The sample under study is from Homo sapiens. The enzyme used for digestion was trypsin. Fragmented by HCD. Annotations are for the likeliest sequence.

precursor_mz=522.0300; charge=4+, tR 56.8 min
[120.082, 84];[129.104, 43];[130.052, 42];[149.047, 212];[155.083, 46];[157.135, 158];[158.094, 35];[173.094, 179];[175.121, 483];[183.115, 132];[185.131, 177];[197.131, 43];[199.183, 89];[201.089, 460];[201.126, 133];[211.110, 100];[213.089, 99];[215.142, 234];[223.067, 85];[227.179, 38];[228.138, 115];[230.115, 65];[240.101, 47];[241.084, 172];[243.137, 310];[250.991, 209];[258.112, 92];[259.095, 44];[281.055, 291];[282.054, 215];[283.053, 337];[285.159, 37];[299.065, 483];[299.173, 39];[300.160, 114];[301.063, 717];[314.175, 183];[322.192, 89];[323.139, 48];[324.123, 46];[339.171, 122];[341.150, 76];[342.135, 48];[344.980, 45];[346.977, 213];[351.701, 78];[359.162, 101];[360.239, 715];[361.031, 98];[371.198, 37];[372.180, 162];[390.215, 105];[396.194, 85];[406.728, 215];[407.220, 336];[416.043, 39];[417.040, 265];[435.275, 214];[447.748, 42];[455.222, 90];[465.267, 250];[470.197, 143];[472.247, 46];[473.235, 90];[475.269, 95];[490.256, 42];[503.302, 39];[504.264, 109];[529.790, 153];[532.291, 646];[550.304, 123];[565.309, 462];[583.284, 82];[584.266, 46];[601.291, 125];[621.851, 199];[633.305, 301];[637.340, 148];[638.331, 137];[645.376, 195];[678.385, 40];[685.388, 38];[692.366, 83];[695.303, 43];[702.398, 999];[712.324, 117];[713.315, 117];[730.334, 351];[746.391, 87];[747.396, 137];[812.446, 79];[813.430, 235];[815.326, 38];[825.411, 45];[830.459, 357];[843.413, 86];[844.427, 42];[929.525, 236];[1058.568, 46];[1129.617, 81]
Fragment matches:
175.121 → y1 +R
360.239 → y3 +GK
475.269 → y4 +D
532.291 → y5 +G
645.376 → y6 +L
702.398 → y7 +G
351.701 → y7²⁺
830.459 → y8 +Q
929.525 → y9 +V
465.267 → y9²⁺
1058.568 → y10 +E
529.790 → y10²⁺
1129.617 → y11 +A
565.309 → y11²⁺
621.851 → y12²⁺ +L
243.137 → b2 +LE
372.180 → b3 +E
601.291 → b5 +TQ
730.334 → b6 +E
843.413 → b7 +L
158.094 → y1-NH3
812.446 → y8-H2O
813.430 → y8-NH3
406.728 → y8-H2O²⁺
407.220 → y8-NH3²⁺
455.222 → b4-H2O
583.284 → b5-H2O
584.266 → b5-NH3
712.324 → b6-H2O
825.411 → b7-H2O
215.142 → a2
157.135 → int. LA-CO
173.094 → int. AE-CO
185.131 → int. LA
199.183 → int. LL-CO
201.089 → int. AE
227.179 → int. LL
228.138 → int. VQ
230.115 → int. TQ
240.101 → int. QE-H2O
241.084 → int. EE-H2O
258.112 → int. QE
259.095 → int. EE
285.159 → int. VQG
299.173 → int. QGL
300.160 → int. AEV
314.175 → int. LAE
341.150 → int. ETQ-H2O
359.162 → int. ETQ
371.198 → int. QEL
472.247 → int. TQEL
Call: LEETQELLAEVQGLGDGKR
Probability: 99%
PTMs: none
Formula: C88H149N25O33
Precursor mass error: +7.6 ppm
Organism: Homo sapiens
Order not shown by the fragments: L1-E2, T4-Q5, G17-K18